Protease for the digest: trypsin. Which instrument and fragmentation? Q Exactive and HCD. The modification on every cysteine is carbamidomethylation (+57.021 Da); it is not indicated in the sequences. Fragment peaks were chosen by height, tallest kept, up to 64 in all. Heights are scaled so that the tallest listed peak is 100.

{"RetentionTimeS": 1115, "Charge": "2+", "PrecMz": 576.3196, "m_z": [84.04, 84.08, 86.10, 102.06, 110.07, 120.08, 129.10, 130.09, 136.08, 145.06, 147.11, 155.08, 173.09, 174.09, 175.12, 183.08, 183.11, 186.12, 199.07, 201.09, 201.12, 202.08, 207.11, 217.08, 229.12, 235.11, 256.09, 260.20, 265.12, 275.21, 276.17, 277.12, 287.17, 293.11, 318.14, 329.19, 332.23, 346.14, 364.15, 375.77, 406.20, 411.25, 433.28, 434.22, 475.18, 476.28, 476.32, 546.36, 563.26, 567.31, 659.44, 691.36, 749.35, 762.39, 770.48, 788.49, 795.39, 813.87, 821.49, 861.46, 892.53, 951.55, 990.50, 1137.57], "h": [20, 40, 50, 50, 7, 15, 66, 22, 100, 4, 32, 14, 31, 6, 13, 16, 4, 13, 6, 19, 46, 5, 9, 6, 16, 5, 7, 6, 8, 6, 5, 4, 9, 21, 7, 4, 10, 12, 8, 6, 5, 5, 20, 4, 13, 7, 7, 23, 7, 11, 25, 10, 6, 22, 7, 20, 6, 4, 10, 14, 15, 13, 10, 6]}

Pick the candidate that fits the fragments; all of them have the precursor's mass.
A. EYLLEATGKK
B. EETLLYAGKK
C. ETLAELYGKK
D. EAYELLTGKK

Option D: EAYELLTGKK. b and y ions with a match: 6 for A, 3 for B, 3 for C and 11 for D.

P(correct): 99%
Matched peaks: 84.04 -> imm(E-H2O) | 84.08 -> imm(K-NH3) | 86.10 -> imm(L/I) | 102.06 -> a1 | 129.10 -> y1-H2O | 130.09 -> y1-NH3 | 136.08 -> imm(Y) | 147.11 -> y1 | 173.09 -> a2 | 183.08 -> b2-H2O | 186.12 -> int GK | 201.09 -> b2 | 207.11 -> int AY-CO | 235.11 -> int AY | 265.12 -> int YE-CO | 275.21 -> y2 | 287.17 -> int TGK | 293.11 -> int YE | 332.23 -> y3 | 346.14 -> b3-H2O | 364.15 -> b3 | 406.20 -> int YEL | 433.28 -> y4 | 475.18 -> b4-H2O | 476.28 -> y8^2 | 546.36 -> y5 | 567.31 -> precursor-H2O^2 | 659.44 -> y6 | 770.48 -> y7-H2O | 788.49 -> y7 | 951.55 -> y8
Probably mixed in: VEGSESFEVAKECVR, charge 3, m/z 575.94; its peaks: 175.12 -> y1 | 229.12 -> b2 | 434.22 -> y3 | 563.26 -> y4 | 691.36 -> y5 | 762.39 -> y6 | 861.46 -> y7 | 990.50 -> y8 | 1137.57 -> y9